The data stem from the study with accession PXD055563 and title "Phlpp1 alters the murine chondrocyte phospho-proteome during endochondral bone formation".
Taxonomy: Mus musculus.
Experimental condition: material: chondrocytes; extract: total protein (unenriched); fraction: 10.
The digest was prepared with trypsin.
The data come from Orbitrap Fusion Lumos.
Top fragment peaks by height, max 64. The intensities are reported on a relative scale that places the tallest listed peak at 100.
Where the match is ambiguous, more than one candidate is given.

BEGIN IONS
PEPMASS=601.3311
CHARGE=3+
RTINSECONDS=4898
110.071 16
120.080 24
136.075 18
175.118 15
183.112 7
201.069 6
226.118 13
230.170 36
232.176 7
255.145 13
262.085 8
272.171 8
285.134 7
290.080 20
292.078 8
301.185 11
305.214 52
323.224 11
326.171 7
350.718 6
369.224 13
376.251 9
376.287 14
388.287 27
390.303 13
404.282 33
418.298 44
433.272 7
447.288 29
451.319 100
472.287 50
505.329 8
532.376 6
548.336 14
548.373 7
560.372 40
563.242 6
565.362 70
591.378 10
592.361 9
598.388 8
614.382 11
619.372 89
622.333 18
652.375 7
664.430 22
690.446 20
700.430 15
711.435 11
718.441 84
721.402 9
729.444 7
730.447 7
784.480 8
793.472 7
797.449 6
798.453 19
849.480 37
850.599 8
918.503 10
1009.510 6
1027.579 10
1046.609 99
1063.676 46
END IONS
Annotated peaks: 451.319 (y1) | 565.362 (y2) | 664.430 (y3) | 793.472 (y4) | 418.298 (b1) | 619.372 (b3) | 718.441 (b4) | 849.480 (b5) | 1009.510 (b6) | 548.336 (y2-17) | 700.430 (b4-18) | 390.303 (a1) | 591.378 (a3) | 690.446 (a4) | 305.214 (cleaved tag)
Peptide candidates:
1) [+304.2071]-INSVMC[+57.0215]EVNK[+304.2071], probability 99%
PTMs: a TMTpro tag on the N-terminus, carbamidomethylation on C6 and a TMTpro tag on K10
Monoisotopic mass: 1800.9723 Da
Precursor mass error: -0.5 ppm
Matched intensity: 43%
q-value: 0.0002
Organism: Mus musculus
Order not fixed by the main ion series: N2-S3